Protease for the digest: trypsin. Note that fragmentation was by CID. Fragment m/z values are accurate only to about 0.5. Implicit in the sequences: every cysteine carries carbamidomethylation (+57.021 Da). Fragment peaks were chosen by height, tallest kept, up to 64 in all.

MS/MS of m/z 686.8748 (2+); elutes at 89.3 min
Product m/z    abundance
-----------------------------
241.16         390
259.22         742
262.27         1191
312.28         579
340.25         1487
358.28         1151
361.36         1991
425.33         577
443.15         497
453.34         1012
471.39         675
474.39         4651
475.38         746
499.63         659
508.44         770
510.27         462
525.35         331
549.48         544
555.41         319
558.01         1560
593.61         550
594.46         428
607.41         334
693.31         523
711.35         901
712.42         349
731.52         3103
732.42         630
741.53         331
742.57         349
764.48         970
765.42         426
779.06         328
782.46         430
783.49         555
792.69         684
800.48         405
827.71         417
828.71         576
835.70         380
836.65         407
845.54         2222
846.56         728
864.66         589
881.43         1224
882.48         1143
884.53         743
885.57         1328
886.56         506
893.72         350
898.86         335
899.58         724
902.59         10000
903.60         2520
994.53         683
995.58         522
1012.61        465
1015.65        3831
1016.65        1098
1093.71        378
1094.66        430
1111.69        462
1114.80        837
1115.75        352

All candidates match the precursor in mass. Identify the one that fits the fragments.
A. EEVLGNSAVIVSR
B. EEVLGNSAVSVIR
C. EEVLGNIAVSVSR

Option A, EEVLGNSAVIVSR. Matched b and y ions: 17 for A, 13 for B and 14 for C.

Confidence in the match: 99%
Explained peaks: 262.27 y2; 361.36 y3; 474.39 y4; 731.52 y7; 845.54 y8; 902.59 y9; 1015.65 y10; 508.44 y10²⁺; 1114.80 y11; 558.01 y11²⁺; 259.22 b2; 358.28 b3; 471.39 b4; 800.48 b8; 899.58 b9; 1012.61 b10; 1111.69 b11; 555.41 y5-H2O; 884.53 y9-H2O; 885.57 y9-NH3; 241.16 b2-H2O; 340.25 b3-H2O; 453.34 b4-H2O; 510.27 b5-H2O; 711.35 b7-H2O; 782.46 b8-H2O; 783.49 b8-NH3; 881.43 b9-H2O; 994.53 b10-H2O; 1093.71 b11-H2O; 1094.66 b11-NH3; 475.38 y4 isotope; 732.42 y7 isotope; 846.56 y8 isotope; 886.56 y9-NH3 isotope; 903.60 y9 isotope; 1016.65 y10 isotope; 1115.75 y11 isotope